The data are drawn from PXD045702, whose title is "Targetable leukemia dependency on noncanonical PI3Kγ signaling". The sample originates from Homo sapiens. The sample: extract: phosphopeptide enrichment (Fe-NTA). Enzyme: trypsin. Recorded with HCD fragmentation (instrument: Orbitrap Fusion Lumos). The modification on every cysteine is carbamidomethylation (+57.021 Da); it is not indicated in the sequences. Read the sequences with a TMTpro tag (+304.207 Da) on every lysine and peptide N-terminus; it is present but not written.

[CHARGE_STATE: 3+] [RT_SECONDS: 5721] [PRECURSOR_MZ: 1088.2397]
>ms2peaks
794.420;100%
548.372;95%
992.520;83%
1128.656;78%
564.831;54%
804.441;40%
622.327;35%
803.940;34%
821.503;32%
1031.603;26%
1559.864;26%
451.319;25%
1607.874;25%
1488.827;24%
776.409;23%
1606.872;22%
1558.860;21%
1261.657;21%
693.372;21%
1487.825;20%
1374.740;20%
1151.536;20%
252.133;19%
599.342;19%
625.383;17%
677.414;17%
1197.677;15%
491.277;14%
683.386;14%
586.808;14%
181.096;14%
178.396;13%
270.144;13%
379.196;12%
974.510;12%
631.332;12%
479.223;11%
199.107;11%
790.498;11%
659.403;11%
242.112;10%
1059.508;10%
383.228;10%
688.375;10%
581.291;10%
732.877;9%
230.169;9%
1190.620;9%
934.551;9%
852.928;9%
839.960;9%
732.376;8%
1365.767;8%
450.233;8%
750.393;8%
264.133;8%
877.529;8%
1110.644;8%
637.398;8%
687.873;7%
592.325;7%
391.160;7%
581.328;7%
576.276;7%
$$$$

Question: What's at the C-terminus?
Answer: K, that is, lysine.

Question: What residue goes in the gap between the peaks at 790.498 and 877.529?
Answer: The residue mass of serine (S) is 87.032, which matches the gap of 87.031.

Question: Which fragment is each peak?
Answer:
794.420  b5
548.372  y2
992.520  b7
1128.656  y8
564.831  y8 2+
804.441  y14-H3PO4 2+ isotope
803.940  y14-H3PO4 2+
1031.603  y7
1559.864  b13 isotope
451.319  y1
1607.874  y14-H3PO4 isotope
1488.827  b12 isotope
776.409  b5-H2O
1606.872  y14-H3PO4
1558.860  b13
1261.657  b10
693.372  b4
1487.825  b12
1374.740  b11
252.133  internal PPG
599.342  y9-H3PO4 2+
677.414  y3
1197.677  y9-H3PO4
491.277  b2
683.386  y11-H3PO4 2+
181.096  internal TP-H2O
270.144  internal PTA
974.510  b7-H2O
199.107  internal TP
790.498  y4
659.403  y3-H2O
242.112  internal PGS
383.228  internal PTAI
581.291  internal PPGSLE
732.877  y11 2+ isotope
1190.620  b9
934.551  y6
852.928  y14 2+
732.376  y11 2+
1365.767  y11-H3PO4
877.529  y5
1110.644  y8-H2O
592.325  b3
581.328  internal PTPTAI

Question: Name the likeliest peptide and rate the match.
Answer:
1. ADTTTPTPTAILAPGSPAS(+79.97)PPGSLEPK (near certain)

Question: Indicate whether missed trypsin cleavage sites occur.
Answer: None were missed.

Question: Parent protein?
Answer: Bromodomain-containing protein 2 (BRD2, P25440), residues 283 to 309.

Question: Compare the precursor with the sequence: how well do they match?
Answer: Theoretical m/z = 1088.2416, thus error = -1.8 ppm.

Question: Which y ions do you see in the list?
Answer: y1, y2, y3, y4, y5, y6, y7, y8, y11 and y14.